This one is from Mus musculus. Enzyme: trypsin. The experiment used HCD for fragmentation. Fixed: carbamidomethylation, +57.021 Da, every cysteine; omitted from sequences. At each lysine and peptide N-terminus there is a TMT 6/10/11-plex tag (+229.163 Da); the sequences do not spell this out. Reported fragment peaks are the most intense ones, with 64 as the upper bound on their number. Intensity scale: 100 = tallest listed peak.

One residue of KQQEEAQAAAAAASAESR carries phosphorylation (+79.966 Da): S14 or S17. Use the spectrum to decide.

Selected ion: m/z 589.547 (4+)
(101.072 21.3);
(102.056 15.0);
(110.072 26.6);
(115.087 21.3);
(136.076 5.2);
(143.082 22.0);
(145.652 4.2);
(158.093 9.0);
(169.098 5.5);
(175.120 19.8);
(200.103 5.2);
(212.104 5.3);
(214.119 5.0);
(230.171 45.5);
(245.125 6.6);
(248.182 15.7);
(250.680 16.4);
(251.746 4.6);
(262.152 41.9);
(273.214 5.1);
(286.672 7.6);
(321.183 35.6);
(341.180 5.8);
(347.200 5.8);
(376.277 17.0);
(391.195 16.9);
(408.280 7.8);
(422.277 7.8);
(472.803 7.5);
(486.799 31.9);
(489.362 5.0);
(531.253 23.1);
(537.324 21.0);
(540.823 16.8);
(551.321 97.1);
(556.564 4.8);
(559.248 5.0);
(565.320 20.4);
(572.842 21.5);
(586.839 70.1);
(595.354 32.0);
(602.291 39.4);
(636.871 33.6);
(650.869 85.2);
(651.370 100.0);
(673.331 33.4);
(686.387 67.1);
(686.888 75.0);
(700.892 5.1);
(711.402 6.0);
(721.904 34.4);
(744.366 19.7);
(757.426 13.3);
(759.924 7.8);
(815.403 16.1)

Fits S14, not S17: y2 at 262.152 and y3 at 391.195. The peptide is KQQEEAQAAAAAAS(+79.97)AESR; the site is S14.

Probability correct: 99%
Ions assigned:
651.370: b7++ isotope
551.321: b5++
650.869: b7++
686.888: b8++ isotope
586.839: b6++
686.387: b8++
230.171: intact tag
262.152: y2
602.291: y6-H3PO4
721.904: b9++
673.331: y7-H3PO4
486.799: b4++
531.253: y5-H3PO4
143.082: AA internal
101.072: imm(Q)
115.087: AA-CO internal
175.120: y1
744.366: y8-H3PO4
391.195: y3
815.403: y9-H3PO4
102.056: imm(E)
757.426: b10++
158.093: y1-NH3
422.277: b3++
245.125: y2-NH3
200.103: AQ internal
214.119: AAA internal